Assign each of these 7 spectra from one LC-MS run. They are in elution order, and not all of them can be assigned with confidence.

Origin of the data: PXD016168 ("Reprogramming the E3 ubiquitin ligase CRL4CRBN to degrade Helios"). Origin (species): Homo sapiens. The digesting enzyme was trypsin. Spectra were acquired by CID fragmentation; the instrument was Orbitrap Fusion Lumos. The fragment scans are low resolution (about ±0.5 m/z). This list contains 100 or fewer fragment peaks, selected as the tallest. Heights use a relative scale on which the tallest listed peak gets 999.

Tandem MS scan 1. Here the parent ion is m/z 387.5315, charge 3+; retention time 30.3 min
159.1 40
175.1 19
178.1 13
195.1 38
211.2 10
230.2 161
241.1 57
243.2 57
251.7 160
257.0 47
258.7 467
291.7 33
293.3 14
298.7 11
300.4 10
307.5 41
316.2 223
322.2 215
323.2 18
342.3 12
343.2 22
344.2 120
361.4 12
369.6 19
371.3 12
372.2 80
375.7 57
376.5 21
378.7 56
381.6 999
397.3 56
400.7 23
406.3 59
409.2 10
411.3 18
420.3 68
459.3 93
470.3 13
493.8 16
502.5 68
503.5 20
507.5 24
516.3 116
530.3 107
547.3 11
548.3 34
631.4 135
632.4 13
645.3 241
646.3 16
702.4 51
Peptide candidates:
- (tmt)-NWN(deam)GHFR, 99%
Error: +0.1 ppm
Residues whose order the peaks leave open: F6-R7
Peak labels: {"159.1": "W immonium", "230.2": "y3(2+)", "258.7": "y4(2+)", "316.2": "y5(2+) or a1", "322.2": "y2", "344.2": "b1", "381.6": "parent-H2O(3+)", "420.3": "b5(2+)", "459.3": "y3", "516.3": "y4", "530.3": "b2", "631.4": "y5", "632.4": "y5 M+1", "645.3": "b3", "646.3": "b3 M+1", "702.4": "b4"}

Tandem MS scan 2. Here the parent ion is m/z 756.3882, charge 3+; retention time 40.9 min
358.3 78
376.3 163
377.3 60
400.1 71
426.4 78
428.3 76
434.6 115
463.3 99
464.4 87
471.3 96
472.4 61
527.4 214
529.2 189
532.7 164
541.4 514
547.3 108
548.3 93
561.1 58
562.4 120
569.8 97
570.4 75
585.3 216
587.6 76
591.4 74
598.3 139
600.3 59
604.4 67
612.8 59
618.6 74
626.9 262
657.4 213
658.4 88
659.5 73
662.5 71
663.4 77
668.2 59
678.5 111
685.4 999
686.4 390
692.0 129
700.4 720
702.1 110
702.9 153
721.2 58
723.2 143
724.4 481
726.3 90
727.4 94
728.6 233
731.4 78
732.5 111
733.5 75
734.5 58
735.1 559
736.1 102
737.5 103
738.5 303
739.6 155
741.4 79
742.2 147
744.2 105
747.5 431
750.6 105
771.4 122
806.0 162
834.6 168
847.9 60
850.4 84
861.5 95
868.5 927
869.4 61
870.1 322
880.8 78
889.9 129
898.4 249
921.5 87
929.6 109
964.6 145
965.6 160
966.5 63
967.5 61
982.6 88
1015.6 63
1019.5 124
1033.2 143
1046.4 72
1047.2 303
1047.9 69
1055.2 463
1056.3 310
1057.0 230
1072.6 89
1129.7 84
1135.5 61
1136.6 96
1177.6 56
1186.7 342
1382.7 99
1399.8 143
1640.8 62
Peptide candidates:
- (tmt)-GLGR(me)GGGGPEGGGFPNGAGPAER, 85%
Error: +1.0 ppm
Residues whose order the peaks leave open: G1-G3, P9-E10, P20-E22
Peak labels: {"358.3": "y3-NH3", "428.3": "b8(2+)", "529.2": "y5", "541.4": "b10(2+)", "569.8": "b11(2+)", "598.3": "b12(2+)", "600.3": "y6", "604.4": "y20(3+)", "626.9": "b13(2+)", "657.4": "y7", "700.4": "b14(2+)", "724.4": "b6-NH3", "735.1": "y16(2+)", "741.4": "b6", "750.6": "parent-H2O(3+)", "771.4": "y8", "806.0": "b16(2+)", "834.6": "b17(2+)", "850.4": "y9-H2O", "868.5": "y9", "869.4": "y9 M+1", "870.1": "b18(2+)", "898.4": "b19(2+)", "1015.6": "y10", "1047.2": "b22(2+)", "1072.6": "y11", "1129.7": "y12", "1177.6": "b12-H2O", "1186.7": "y13", "1399.8": "b14", "1640.8": "y19"}

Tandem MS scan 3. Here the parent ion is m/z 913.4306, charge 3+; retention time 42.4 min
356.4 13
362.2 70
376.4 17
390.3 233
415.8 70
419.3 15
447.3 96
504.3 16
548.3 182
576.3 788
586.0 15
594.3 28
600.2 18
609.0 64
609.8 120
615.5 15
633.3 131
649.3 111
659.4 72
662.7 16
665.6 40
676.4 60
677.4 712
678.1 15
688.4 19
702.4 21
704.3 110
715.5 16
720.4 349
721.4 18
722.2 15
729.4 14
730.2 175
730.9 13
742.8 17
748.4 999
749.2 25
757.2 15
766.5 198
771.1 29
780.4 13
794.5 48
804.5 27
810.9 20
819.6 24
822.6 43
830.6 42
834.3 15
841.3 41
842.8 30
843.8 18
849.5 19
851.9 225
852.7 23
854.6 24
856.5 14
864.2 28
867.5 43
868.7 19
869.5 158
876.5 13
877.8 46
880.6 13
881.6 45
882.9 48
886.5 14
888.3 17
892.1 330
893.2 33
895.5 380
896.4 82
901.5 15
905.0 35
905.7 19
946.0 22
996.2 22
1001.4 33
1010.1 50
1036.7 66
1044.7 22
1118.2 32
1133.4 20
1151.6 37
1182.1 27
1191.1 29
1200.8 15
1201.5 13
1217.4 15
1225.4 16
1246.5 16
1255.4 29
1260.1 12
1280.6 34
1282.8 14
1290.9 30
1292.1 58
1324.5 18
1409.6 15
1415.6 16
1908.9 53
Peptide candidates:
- (tmt)-EEGELEDGEISDDDNNSQIRSR isolated at M+2, 25%
- (tmt)-EEGELEDGEISDDDN(deam)NSQIRSR isolated at M+1, 5%
Peak labels for the first candidate: {"659.4": "y5", "704.3": "y12(2+)", "996.2": "b16(2+)"}

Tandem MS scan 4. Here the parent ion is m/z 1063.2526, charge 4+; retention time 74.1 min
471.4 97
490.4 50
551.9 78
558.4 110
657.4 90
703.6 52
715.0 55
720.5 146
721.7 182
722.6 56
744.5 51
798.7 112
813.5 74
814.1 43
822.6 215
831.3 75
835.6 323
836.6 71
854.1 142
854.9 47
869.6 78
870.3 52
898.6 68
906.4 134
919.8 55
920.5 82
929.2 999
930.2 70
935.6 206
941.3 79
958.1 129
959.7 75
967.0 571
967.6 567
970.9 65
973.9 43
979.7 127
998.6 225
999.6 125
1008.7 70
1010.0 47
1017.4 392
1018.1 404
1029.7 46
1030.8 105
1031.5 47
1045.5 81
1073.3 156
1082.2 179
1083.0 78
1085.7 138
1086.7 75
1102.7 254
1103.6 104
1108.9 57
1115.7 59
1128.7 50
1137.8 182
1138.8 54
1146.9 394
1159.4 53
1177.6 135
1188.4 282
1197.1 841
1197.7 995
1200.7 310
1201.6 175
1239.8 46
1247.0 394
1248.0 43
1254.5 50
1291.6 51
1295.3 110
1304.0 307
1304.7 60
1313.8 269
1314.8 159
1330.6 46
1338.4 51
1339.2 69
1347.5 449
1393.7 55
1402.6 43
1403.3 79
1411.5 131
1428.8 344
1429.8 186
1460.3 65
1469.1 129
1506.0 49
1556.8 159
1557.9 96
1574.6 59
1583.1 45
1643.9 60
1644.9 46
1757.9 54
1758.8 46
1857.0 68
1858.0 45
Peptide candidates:
- (tmt)-QISYNYSDLDQSNVTEETPEGEEH(ox)HPVADTENK(tmt), 55%
- (tmt)-QISYNYSDLDQSNVTEETPEGEEHH(ox)PVADTENK(tmt), 15%
Peak labels for the first candidate: {"471.4": "b2", "490.4": "y2", "551.9": "y8(2+)", "558.4": "b3", "657.4": "b9(2+)", "720.5": "y4", "822.6": "b12(2+)", "835.6": "y5 or b5", "929.2": "b14(2+)", "967.6": "y15(2+)", "979.7": "b15(2+)", "998.6": "b6", "999.6": "b6 M+1", "1018.1": "y16(2+)", "1085.7": "b7", "1086.7": "b7 M+1", "1102.7": "y8", "1103.6": "y8 M+1", "1108.9": "b17(2+)", "1146.9": "y18(2+)", "1177.6": "y29(3+) or b29(3+)", "1197.7": "y19(2+)", "1200.7": "b8", "1201.6": "b8 M+1", "1239.8": "y9", "1247.0": "y20(2+)", "1295.3": "y21-H2O(2+)", "1304.0": "y21(2+)", "1313.8": "b9", "1314.8": "b9 M+1", "1347.5": "y22(2+)", "1428.8": "b10", "1460.3": "y24-H2O(2+)", "1469.1": "y24(2+)", "1556.8": "b11", "1557.9": "b11 M+1", "1643.9": "b12", "1644.9": "b12 M+1", "1757.9": "b13", "1758.8": "b13 M+1", "1857.0": "b14", "1858.0": "b14 M+1"}

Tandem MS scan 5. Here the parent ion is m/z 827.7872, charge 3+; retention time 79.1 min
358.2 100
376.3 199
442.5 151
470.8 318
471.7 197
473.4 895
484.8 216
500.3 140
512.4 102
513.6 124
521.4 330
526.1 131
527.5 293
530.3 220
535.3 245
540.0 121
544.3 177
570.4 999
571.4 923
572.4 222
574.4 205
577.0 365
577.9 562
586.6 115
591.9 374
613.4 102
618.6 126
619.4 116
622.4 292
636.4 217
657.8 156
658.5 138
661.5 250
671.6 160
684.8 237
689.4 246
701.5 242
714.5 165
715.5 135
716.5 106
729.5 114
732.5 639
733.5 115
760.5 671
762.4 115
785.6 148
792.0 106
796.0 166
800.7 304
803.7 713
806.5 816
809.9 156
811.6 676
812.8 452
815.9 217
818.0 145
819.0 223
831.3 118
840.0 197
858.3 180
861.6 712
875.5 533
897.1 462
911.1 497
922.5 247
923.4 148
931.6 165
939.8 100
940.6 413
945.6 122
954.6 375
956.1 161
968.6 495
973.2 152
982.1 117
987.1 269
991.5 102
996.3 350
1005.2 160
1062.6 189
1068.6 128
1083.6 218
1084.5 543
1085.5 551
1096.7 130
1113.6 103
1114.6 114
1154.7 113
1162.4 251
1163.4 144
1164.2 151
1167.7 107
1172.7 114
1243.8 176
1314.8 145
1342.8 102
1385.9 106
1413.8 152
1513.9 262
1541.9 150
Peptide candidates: not identified

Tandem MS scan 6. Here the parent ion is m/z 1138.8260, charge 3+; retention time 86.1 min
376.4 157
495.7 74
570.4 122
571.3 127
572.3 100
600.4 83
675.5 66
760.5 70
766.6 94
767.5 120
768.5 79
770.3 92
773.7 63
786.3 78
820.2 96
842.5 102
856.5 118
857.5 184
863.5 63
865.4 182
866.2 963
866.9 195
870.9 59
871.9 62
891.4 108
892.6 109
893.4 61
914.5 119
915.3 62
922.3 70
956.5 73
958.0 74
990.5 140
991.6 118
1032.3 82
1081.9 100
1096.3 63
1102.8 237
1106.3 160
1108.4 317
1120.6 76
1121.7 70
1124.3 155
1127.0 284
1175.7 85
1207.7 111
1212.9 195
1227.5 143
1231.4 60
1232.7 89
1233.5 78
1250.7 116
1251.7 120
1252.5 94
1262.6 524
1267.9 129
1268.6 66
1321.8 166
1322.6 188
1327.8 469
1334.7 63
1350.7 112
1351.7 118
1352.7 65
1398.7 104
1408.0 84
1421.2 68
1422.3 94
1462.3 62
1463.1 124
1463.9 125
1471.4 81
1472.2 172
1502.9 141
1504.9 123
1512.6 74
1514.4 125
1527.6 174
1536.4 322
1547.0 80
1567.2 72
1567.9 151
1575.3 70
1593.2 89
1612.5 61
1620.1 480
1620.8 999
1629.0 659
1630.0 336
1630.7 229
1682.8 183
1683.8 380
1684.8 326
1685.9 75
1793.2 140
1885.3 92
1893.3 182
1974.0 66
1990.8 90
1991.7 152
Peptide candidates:
- (tmt)-LEQC(cam)MVC(cam)TVC(cam)GDC(cam)TGYGASC(cam)VSSGRPDR isolated at M+3, 90%
Residues whose order the peaks leave open: L1-C4, C7-T8, C10-G11, C13-A18, S19-R28
Peak labels: {"600.4": "y5 or b3", "760.5": "b4", "856.5": "y8-NH3 or y16-H2O(2+)", "863.5": "a5", "865.4": "y16(2+)", "891.4": "b5", "990.5": "b6", "1120.6": "y10", "1231.4": "y12-NH3", "1251.7": "b8", "1252.5": "b8 M+1", "1322.6": "a9", "1350.7": "b9", "1351.7": "b9 M+1", "1567.9": "b11", "1682.8": "b12"}

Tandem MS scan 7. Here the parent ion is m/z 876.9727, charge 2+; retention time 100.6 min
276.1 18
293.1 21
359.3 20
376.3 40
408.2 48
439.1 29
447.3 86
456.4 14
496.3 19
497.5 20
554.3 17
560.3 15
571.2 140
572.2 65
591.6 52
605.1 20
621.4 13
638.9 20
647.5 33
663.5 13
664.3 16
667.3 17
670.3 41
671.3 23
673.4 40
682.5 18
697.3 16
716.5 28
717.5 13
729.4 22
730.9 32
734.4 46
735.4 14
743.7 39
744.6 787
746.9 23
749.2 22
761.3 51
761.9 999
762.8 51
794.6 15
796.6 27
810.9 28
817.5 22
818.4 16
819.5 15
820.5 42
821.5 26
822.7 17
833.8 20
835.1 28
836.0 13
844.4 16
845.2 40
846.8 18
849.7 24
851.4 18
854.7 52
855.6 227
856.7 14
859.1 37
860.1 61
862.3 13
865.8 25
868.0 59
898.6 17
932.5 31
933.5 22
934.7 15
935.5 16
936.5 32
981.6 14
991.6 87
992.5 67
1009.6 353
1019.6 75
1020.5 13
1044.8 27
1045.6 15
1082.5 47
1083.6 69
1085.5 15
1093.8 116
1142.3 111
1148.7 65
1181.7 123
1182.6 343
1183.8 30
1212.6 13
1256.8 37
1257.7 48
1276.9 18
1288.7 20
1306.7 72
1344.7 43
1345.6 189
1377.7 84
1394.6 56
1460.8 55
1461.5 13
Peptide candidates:
- FLESQEFQPSIAK(tmt), 99%
Error: +0.7 ppm
Residues whose order the peaks leave open: F1-Q5, F7-Q8, S10-I11
Peak labels: {"359.3": "y1-NH3", "376.3": "y1", "447.3": "y2", "647.5": "y4", "716.5": "b6-H2O", "717.5": "b6-H2O M+1", "734.4": "b6", "735.4": "b6 M+1", "744.6": "y5", "855.6": "y6-NH3", "856.7": "y6-NH3 M+1", "991.6": "b8-H2O", "1009.6": "b8", "1019.6": "y7", "1020.5": "y7 M+1", "1148.7": "y8", "1306.7": "b11", "1377.7": "b12"}